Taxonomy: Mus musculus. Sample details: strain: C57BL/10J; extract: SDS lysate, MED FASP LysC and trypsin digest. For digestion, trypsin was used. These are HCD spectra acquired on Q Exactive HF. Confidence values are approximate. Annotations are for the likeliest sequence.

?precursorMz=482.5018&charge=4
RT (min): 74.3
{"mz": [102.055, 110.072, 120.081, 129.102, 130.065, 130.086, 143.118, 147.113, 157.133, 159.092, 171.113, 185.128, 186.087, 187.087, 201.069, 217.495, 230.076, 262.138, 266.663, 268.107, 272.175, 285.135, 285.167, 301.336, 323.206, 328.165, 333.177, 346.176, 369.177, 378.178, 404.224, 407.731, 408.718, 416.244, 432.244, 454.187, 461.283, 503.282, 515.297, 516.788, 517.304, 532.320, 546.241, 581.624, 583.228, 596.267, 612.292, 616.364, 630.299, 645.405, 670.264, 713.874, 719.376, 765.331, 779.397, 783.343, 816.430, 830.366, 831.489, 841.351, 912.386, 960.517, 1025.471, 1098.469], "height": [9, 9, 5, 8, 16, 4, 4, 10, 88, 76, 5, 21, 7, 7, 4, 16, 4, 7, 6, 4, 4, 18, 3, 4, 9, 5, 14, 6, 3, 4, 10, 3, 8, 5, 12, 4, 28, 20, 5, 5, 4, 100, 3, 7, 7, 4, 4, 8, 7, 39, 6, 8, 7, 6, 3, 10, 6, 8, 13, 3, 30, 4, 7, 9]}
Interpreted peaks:
532.32  y5
157.13  a2
159.09  imm(W)
645.41  y6
461.28  y4
185.13  b2
831.49  y7
147.11  y1
323.21  y6++
102.06  imm(E)
110.07  imm(H)
713.87  y12++
129.10  y1-H2O
581.62  y15+++
186.09  AN internal
266.66  y5++
416.24  y7++
515.30  y5-NH3
130.09  y1-NH3
960.52  y8
454.19  ANMH internal
285.17  AGR internal
407.73  y7-NH3++
779.40  y13++
Proposed peptide: ALANMHESLEWLAGRTK
Confidence in the match: 99%
Competing matches: none
Calculated mass: 1925.9782 Da; Cleavages seen: 9 of 16; Species: Mus musculus; Order taken from the database: A1-L2, A3-N4, H6-L9, G14-T16